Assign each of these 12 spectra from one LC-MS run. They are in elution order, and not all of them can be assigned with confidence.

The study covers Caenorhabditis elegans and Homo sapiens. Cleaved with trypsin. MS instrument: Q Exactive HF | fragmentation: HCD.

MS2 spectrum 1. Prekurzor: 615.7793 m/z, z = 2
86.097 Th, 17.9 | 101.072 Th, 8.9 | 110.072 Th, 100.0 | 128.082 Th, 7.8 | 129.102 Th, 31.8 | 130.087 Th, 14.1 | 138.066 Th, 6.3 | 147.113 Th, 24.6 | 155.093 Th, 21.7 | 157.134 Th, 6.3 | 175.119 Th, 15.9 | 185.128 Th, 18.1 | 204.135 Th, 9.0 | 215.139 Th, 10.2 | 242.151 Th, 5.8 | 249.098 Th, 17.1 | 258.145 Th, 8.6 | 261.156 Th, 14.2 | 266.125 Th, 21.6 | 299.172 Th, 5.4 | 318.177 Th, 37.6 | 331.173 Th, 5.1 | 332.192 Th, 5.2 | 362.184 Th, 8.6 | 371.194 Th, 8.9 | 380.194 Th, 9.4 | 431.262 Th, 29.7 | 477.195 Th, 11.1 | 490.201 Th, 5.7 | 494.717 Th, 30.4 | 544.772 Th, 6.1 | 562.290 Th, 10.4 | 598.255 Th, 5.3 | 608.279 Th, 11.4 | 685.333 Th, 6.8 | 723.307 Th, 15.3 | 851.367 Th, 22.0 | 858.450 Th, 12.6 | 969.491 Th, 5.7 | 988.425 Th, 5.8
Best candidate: EIHQDTW(+31.99)NR
Match probability: 85%
Molecular formula: C51H75N17O19
Share of listed intensity explained: 46%
Bond coverage: 5 of 8
Labelled peaks: y1 = 175.119, y4 = 608.279, y5 = 723.307, y6 = 851.367, y7 = 988.425, y7^2 = 494.717, b3 = 380.194, y3-17 = 490.201, b3-18 = 362.184, a2 = 215.139, int. HQ = 266.125, Imm-L/I = 86.097, Imm-Q = 101.072, Imm-H = 110.072

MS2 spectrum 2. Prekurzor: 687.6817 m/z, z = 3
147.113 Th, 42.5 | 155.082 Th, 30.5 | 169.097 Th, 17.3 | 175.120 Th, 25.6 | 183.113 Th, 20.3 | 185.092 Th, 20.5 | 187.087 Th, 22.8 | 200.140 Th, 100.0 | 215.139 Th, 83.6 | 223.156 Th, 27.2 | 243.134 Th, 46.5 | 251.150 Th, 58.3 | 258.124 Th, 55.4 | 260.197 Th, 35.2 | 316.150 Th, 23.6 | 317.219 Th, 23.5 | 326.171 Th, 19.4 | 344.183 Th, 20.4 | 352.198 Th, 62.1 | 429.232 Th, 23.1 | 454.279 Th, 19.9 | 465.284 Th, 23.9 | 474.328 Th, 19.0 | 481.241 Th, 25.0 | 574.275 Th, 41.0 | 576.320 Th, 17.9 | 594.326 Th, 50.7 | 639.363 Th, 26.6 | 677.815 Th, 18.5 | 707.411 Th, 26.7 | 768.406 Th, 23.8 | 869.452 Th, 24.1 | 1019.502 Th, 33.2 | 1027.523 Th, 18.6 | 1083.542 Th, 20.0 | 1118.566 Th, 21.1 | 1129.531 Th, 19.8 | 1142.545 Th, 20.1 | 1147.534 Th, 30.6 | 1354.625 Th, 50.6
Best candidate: IETIHLPDN(+0.98)GTTENAHGLK
Match probability: 98%
Molecular formula: C88H141N25O32
Share of listed intensity explained: 59%
Bond coverage: 13 of 18
Labelled peaks: y1 = 147.113, y2 = 260.197, y3 = 317.219, y4 = 454.279, y6 = 639.363, y7 = 768.406, y8 = 869.452, y10 = 1027.523, y11 = 1142.545, y13 = 1354.625, y13^2 = 677.815, b2 = 243.134, b3 = 344.183, b5 = 594.326, b6 = 707.411, b3-18 = 326.171, b5-18 = 576.320, a2 = 215.139, int. IH-28 = 223.156, int. IH = 251.150, int. TIH = 352.198, int. TIHL = 465.284, int. ETIH = 481.241

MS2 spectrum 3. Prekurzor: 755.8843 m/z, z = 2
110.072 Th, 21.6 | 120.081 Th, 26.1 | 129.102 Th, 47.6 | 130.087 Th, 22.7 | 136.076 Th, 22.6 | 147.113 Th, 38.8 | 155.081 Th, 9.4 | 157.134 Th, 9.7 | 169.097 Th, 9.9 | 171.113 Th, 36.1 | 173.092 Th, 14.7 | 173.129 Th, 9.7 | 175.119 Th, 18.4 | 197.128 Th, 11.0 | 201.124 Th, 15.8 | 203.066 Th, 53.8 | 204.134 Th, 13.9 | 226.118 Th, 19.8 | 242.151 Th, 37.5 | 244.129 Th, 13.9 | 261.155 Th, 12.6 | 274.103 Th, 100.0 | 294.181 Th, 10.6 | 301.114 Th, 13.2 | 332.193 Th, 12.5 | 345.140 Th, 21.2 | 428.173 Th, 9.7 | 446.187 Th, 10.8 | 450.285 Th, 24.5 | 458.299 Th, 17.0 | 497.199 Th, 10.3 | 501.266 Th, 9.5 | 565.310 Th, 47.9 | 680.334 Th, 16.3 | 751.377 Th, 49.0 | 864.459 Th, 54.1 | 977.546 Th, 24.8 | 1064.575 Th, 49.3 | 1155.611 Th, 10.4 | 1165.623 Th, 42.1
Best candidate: SDAATSLLADDRFK with an M+1 precursor
Match probability: 99%
Molecular formula: C64H104N18O24
Share of listed intensity explained: 72%
Bond coverage: 12 of 13
Labelled peaks: y1 = 147.113, y2 = 294.181, y3 = 450.285, y4 = 565.310, y5 = 680.334, y6 = 751.377, y7 = 864.459, y8 = 977.546, y9 = 1064.575, y10 = 1165.623, b2 = 203.066, b3 = 274.103, b4 = 345.140, b5 = 446.187, y1-18 = 129.102, y1-17 = 130.087, int. AT-18 = 155.081, int. AT = 173.092, int. SL-28 = 173.129, int. SL = 201.124, int. AAT-18 = 226.118, int. AAT = 244.129, Imm-F = 120.081

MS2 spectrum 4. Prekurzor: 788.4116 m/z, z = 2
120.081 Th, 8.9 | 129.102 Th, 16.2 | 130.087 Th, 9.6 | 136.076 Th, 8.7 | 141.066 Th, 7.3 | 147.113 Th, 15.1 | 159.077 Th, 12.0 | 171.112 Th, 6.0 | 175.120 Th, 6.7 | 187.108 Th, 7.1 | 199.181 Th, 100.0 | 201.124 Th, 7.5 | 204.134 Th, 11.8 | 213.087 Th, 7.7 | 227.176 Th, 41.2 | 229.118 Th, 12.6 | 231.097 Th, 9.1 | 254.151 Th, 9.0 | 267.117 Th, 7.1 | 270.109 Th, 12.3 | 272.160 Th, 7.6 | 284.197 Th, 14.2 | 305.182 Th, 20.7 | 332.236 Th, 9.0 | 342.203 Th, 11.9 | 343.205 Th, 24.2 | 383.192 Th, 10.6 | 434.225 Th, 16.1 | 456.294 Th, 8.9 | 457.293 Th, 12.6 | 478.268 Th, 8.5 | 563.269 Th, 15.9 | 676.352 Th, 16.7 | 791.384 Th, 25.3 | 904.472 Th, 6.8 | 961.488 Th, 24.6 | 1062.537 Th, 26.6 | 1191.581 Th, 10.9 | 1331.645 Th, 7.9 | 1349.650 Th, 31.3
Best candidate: ILGTETGIN(+0.98)LEETGK
Match probability: 99%
Molecular formula: C67H114N16O27
Share of listed intensity explained: 81%
Bond coverage: 13 of 14
Labelled peaks: y1 = 147.113, y2 = 204.134, y3 = 305.182, y4 = 434.225, y5 = 563.269, y6 = 676.352, y7 = 791.384, y8 = 904.472, y9 = 961.488, y10 = 1062.537, y11 = 1191.581, y13 = 1349.650, b2 = 227.176, b3 = 284.197, y1-18 = 129.102, y1-17 = 130.087, y2-17 = 187.108, y13-18 = 1331.645, a2 = 199.181, int. GT-18 = 141.066, int. GT = 159.077, int. LG = 171.112, int. IN(+0.98)-28 = 201.124, int. TE-18 = 213.087, int. IN(+0.98) = 229.118, int. TE = 231.097, int. LGT-18 = 254.151, int. LGT = 272.160, int. IN(+0.98)L = 342.203

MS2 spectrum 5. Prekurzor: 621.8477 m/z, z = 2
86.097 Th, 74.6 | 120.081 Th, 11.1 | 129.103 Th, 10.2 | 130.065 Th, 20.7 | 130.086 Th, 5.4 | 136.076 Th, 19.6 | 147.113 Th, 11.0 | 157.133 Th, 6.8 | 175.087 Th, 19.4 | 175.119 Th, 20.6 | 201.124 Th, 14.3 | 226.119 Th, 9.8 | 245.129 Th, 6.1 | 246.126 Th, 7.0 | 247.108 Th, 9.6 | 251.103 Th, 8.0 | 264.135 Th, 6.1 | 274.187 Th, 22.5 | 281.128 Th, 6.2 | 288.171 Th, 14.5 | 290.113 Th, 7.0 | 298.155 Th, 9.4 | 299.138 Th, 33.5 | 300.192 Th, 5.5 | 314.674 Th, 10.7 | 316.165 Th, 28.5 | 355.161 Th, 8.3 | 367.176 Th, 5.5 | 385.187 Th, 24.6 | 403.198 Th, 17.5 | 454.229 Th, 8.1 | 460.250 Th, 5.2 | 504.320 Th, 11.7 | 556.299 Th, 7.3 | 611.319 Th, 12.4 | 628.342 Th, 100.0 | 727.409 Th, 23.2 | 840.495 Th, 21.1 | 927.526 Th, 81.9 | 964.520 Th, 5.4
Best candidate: LW(+15.99)SLVPQEVR
Match probability: 70%
Labelled peaks: y1 = 175.119, y2 = 274.187, y5 = 628.342, y5^2 = 314.674, y6 = 727.409, y7 = 840.495, y8 = 927.526, b2 = 316.165, b3 = 403.198, y5-17 = 611.319, y9-18^2 = 556.299, b2-18 = 298.155, b3-18 = 385.187, a2 = 288.171, int. SL = 201.124, int. PQ = 226.119, int. W(+15.99)S = 290.113, int. SLV = 300.192, int. PQE = 355.161, int. VPQE = 454.229, Imm-L/I = 86.097

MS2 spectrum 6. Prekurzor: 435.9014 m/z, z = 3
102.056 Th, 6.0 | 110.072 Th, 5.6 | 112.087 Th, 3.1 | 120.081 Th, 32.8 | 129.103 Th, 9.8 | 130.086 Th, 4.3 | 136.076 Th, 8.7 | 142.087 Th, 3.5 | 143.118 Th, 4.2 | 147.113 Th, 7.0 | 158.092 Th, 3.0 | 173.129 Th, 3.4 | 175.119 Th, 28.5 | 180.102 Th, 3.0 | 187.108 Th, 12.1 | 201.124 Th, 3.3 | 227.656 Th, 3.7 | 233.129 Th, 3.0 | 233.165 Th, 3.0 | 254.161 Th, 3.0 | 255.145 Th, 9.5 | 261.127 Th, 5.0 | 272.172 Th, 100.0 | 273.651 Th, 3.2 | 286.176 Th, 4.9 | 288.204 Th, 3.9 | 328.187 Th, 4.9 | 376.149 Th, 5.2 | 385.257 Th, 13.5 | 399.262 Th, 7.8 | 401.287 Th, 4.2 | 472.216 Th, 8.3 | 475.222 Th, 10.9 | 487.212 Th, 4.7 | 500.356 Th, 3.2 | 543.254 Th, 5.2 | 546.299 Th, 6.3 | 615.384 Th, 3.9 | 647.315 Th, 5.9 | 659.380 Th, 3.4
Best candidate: VK(+58.01)IM(+15.99)LPYDPR
Match probability: 75%
Labelled peaks: y1 = 175.119, y2 = 272.172, y5 = 647.315, b2 = 286.176, b3 = 399.262, b4 = 546.299, b4^2 = 273.651, b5 = 659.380, y1-17 = 158.092, y2-18 = 254.161, y2-17 = 255.145, int. IM(+15.99) = 261.127, int. PYD = 376.149, Imm-R-17 = 112.087, Imm-Y = 136.076

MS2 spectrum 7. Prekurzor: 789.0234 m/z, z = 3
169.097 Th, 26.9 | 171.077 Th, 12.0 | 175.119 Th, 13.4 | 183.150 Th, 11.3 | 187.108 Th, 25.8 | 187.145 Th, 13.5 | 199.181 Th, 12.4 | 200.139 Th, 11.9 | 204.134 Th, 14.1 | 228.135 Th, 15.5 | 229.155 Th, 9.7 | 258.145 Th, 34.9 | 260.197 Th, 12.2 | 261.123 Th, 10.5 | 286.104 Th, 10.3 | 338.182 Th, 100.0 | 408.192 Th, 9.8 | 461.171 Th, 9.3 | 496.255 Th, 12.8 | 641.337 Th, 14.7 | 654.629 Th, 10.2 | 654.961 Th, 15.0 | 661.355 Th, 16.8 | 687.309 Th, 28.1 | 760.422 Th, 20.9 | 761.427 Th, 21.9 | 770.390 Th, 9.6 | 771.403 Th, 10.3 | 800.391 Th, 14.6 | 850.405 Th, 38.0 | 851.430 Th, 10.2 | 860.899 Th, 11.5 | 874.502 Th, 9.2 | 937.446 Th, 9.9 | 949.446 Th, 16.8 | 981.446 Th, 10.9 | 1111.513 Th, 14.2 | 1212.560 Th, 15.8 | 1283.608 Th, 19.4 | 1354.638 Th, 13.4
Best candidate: VSTDPSM(+15.99)EFAATSSHIYADYR with an M+1 precursor
Match probability: 90%
Alternatives: VSTDP(+15.99)SMEFAATSSHIYADYR with an M+1 precursor (10%)
The peaks do not settle the modification site.
Molecular formula: C102H150N26O37S
Share of listed intensity explained: 43%
Bond coverage: 11 of 20
Labelled peaks, assuming the first: y1 = 175.119, y2 = 338.182, y5 = 687.309, y6 = 800.391, y7 = 937.446, y9 = 1111.513, y10 = 1212.560, y11 = 1283.608, y12 = 1354.638, y17^2 = 981.446, b2 = 187.108, b2-18 = 169.097, int. PSM(+15.99)E = 461.171

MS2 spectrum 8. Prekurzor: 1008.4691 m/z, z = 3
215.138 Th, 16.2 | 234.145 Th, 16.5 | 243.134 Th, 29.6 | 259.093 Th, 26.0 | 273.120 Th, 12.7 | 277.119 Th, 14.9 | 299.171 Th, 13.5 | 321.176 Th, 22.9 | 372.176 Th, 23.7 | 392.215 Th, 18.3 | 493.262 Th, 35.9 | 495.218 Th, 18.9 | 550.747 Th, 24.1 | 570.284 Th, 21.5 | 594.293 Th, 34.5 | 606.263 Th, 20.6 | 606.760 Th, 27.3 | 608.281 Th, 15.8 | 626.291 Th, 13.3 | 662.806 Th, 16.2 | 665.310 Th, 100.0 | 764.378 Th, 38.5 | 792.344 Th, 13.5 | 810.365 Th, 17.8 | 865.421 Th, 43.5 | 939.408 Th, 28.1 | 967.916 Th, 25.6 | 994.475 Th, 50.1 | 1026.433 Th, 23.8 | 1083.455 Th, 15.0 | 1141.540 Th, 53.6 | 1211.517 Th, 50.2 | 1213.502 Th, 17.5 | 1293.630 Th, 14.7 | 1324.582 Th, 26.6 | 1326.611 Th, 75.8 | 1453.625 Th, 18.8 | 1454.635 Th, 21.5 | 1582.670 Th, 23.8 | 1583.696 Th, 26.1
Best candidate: VEEHVTDESGQLEEIGQFETVGDTASSK with an M+2 precursor
Match probability: 99%
Molecular formula: C126H197N33O53
Share of listed intensity explained: 88%
Bond coverage: 21 of 27
Labelled peaks: y2 = 234.145, y3 = 321.176, y4 = 392.215, y5 = 493.262, y6 = 608.281, y7 = 665.310, y8 = 764.378, y9 = 865.421, y10 = 994.475, y11 = 1141.540, y13 = 1326.611, b4 = 495.218, b5 = 594.293, b7 = 810.365, b8 = 939.408, b9 = 1026.433, b10 = 1083.455, b11 = 1211.517, b11^2 = 606.263, b12 = 1324.582, b12^2 = 662.806, b13 = 1453.625, b14 = 1582.670, y12-18^2 = 626.291, b7-18 = 792.344, int. LE-28 = 215.138, int. LE = 243.134, int. EE = 259.093, int. SGQ = 273.120, int. FE = 277.119, int. GQL = 299.171, int. LEE = 372.176, b11^2 13C = 606.760, b13 13C = 1454.635

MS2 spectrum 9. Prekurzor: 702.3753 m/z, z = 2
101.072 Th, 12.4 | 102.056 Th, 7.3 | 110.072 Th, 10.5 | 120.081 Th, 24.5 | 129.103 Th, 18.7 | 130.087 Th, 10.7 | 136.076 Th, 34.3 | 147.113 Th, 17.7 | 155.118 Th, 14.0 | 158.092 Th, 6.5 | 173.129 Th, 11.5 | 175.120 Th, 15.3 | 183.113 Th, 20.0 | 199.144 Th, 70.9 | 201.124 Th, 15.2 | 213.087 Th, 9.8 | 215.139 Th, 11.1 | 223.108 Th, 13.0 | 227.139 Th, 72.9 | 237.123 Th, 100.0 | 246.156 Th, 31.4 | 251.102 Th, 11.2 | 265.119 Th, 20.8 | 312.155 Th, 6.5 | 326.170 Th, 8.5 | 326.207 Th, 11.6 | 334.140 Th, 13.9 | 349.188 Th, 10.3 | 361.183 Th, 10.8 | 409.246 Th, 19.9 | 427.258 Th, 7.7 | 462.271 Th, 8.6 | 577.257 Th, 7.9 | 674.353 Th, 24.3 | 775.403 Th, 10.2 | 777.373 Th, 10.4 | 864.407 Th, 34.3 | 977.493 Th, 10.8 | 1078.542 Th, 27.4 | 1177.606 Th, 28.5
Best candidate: (+26.02)-TVVTLSTVTDDAR
Match probability: 70%
Labelled peaks: y1 = 175.120, y2 = 246.156, y3 = 361.183, y5 = 577.257, y7 = 777.373, y8 = 864.407, y9 = 977.493, y10 = 1078.542, y11 = 1177.606, b2 = 227.139, b3 = 326.207, b4 = 427.258, y1-17 = 158.092, b4-18 = 409.246, a2 = 199.144, int. VT-28 = 173.129, int. VT-18 = 183.113, int. VT = 201.124, int. TL = 215.139

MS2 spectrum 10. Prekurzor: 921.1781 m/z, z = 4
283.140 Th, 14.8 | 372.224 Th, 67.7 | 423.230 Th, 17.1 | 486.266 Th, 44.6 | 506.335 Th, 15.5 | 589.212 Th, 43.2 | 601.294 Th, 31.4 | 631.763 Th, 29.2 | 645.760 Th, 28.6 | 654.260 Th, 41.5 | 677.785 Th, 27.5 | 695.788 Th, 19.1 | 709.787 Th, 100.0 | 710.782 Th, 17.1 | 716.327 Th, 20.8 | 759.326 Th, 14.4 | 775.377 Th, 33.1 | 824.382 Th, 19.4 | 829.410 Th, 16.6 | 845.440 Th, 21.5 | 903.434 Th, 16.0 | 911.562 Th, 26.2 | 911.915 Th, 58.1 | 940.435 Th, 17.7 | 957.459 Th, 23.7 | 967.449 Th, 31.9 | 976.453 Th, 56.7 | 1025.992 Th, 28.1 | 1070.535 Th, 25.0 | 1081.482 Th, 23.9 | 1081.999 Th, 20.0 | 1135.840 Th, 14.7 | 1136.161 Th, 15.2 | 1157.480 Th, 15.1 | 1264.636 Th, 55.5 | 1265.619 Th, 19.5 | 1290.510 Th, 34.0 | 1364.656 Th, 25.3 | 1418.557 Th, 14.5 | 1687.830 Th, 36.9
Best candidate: LPQGMGHTTC(+57.02)C(+57.02)FLQVEGSEGEVGHLQLDDNPQK
Match probability: 90%
Molecular formula: C154H241N45O54S3
Share of listed intensity explained: 47%
Bond coverage: 13 of 32
Labelled peaks: y3 = 372.224, y4 = 486.266, y5 = 601.294, y6 = 716.327, y7 = 829.410, y8 = 957.459, y9 = 1070.535, y11 = 1264.636, y14^2 = 775.377, y17^2 = 911.915, y18^2 = 976.453, y19^2 = 1025.992, b12^2 = 695.788, y8-17 = 940.435, y17-17^2 = 903.434, y18-18^2 = 967.449, int. PQG = 283.140

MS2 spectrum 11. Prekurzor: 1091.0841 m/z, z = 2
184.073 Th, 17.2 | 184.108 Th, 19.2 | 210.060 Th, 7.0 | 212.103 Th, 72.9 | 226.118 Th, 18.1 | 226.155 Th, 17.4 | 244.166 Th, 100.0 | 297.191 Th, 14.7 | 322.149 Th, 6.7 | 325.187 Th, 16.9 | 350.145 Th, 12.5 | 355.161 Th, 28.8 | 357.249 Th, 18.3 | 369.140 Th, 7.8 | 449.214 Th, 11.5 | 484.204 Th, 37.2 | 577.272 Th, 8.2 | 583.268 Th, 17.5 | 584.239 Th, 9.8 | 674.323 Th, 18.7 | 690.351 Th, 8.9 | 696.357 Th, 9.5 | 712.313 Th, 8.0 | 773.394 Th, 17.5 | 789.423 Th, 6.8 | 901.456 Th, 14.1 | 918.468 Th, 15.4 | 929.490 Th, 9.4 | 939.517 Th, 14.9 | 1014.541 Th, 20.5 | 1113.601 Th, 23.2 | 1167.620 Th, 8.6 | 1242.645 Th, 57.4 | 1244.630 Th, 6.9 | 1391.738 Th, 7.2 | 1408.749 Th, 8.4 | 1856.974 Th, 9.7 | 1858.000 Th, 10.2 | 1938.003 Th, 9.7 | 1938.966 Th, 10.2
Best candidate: (+26.02)-NALPDHVQIVEPQEEVLPK
Match probability: 70%
Labelled peaks: y2 = 244.166, y3 = 357.249, y8 = 939.517, y10 = 1167.620, y12 = 1408.749, y16 = 1856.974, b2 = 212.103, b3 = 325.187, b6 = 674.323, b7 = 773.394, b8 = 901.456, b9 = 1014.541, b10 = 1113.601, b11 = 1242.645, b17 = 1938.003, y2-18 = 226.155, y12-17 = 1391.738, a2 = 184.108, a3 = 297.191, int. PQ = 226.118, int. PDH = 350.145, int. EPQ = 355.161, int. PDHV = 449.214, int. EPQE = 484.204, int. PDHVQ = 577.272, int. PQEEV = 583.268, int. PDHVQI = 690.351, int. PQEEVL = 696.357

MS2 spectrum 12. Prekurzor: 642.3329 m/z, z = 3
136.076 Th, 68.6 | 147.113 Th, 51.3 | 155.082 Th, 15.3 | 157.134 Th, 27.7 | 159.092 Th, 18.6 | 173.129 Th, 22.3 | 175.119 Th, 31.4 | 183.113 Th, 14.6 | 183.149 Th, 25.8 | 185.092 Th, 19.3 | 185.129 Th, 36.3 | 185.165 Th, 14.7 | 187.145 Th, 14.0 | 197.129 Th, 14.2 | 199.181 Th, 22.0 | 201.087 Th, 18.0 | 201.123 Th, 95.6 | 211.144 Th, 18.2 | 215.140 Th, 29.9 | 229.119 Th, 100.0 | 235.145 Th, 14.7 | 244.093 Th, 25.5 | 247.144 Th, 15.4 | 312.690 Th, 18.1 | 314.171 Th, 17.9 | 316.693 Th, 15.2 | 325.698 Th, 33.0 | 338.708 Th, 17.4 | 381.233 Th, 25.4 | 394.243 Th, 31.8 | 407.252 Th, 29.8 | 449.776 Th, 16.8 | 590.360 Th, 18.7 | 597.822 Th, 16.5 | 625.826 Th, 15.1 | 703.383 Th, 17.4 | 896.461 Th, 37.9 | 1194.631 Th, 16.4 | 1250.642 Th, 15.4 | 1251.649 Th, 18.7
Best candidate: VELAEMGPSISFEVMRK with an M+2 precursor
Match probability: 55%
Labelled peaks: y1 = 147.113, y7 = 896.461, y11 = 1250.642, y11^2 = 625.826, b2 = 229.119, a2 = 201.123, int. ELA = 314.171, y11 13C = 1251.649